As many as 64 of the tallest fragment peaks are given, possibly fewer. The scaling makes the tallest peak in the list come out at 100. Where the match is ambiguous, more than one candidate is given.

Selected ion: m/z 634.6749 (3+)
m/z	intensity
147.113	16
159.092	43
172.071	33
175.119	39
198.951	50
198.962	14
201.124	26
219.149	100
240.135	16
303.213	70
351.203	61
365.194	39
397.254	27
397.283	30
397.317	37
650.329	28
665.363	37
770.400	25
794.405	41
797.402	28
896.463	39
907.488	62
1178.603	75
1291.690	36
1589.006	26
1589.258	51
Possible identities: {"VFVQHID[+57.0215]VLENSLGFK": "75%", "[+57.0215]-VFVQHIDVLENSLGFK": "10%"}
Observed mass: 1901.003 Da
Ions assigned under the best match: 147.11 (y1); 351.20 (y3); 665.36 (y6); 794.41 (y7); 907.49 (y8); 1178.60 (y10); 1291.69 (y11); 896.46 (b7); 770.40 (y13-NH3^2); 219.15 (a2); 201.12 (int. SL); 365.19 (int. VQH)

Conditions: The origin of the sample is Rattus norvegicus. Conditions of this sample: method: nanoLC-MS/MS, data-dependent acquisition, label-free. Digestion was done with trypsin.